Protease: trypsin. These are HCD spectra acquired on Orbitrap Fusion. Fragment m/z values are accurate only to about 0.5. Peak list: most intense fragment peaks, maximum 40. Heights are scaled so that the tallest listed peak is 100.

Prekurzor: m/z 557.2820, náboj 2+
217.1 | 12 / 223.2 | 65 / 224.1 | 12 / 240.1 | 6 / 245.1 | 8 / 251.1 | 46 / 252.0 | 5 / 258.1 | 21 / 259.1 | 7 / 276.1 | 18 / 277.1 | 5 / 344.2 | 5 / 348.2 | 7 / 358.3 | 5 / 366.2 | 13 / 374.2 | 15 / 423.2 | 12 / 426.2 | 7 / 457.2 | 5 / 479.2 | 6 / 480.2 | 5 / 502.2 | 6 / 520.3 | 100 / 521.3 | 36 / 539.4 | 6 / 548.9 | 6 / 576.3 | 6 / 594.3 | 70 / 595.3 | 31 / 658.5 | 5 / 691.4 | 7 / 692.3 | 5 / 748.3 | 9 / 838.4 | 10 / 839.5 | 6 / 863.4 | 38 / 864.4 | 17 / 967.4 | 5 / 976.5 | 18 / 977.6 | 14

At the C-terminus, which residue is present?
Lysine (K)

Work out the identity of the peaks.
{"276.1": "y2", "423.2": "y3", "520.3": "y4", "748.3": "y6", "863.4": "y7", "976.5": "y8", "251.1": "b2", "366.2": "b3", "479.2": "b4", "240.1": "b4²⁺", "594.3": "b5", "691.4": "b6", "838.4": "b7", "967.4": "b8", "258.1": "y2-H2O", "502.2": "y4-H2O", "348.2": "b3-H2O", "576.3": "b5-H2O", "223.2": "a2", "521.3": "y4 13C", "595.3": "b5 13C", "839.5": "b7 13C", "864.4": "y7 13C", "977.6": "y8 13C"}

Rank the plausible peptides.
HIDLDPFEK
Est. probability: 0.99
Runners-up: nothing close

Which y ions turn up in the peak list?
y2, y3, y4, y6, y7 and y8.